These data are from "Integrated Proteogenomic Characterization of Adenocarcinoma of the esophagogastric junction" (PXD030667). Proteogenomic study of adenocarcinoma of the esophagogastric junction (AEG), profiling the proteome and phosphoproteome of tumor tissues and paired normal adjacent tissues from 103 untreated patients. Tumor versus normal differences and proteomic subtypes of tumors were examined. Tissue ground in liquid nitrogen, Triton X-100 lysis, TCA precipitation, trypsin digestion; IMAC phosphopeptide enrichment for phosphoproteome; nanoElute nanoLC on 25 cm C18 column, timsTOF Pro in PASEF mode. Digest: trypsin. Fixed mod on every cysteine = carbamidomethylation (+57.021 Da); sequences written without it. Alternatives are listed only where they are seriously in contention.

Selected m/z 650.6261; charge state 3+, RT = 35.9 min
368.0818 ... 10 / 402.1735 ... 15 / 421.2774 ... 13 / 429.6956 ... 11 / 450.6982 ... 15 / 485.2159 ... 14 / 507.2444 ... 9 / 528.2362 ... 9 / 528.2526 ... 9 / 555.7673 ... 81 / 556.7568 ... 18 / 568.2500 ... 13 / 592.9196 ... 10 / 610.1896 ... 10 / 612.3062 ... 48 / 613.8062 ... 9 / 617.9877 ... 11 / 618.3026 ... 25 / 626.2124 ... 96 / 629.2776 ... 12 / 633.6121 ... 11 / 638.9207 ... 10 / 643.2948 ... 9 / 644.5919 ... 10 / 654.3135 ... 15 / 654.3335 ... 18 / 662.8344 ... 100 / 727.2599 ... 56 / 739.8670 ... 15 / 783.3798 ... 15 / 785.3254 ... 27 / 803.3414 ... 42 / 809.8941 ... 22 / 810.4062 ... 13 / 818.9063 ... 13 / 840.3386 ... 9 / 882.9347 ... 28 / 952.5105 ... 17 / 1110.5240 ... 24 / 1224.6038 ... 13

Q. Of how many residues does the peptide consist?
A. 19 amino acid residues.

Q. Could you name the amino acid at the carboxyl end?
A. Serine, written S.

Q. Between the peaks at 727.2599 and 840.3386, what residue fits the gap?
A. Gap: 113.0787 | Match: leucine or isoleucine (L/I) | Residue mass: 113.0841

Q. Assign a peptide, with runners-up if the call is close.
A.
  SGHHPGETPPLITPGSAQS[Phospho] | 98%

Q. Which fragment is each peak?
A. 368.0818 is y3-NH3, 402.1735 is b8++, 421.2774 is int PPLI, 450.6982 is b9++, 528.2362 is y6-H3PO4, 555.7673 is b11++, 612.3062 is b12++, 626.2124 is y6, 629.2776 is y7-H3PO4, 662.8344 is b13++, 727.2599 is y7, 739.8670 is b15++, 783.3798 is b16++, 785.3254 is b8-H2O, 803.3414 is b8, 809.8941 is b17-H2O++, 818.9063 is b17++, 840.3386 is y8, 882.9347 is b18++, 952.5105 is y10-H3PO4, 1110.5240 is b11

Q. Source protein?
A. FXYD domain-containing ion transport regulator 3 (FXYD3, Q14802), residues 69 to 87.

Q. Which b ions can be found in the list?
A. b8, b9, b11, b12, b13, b15, b16, b17 and b18.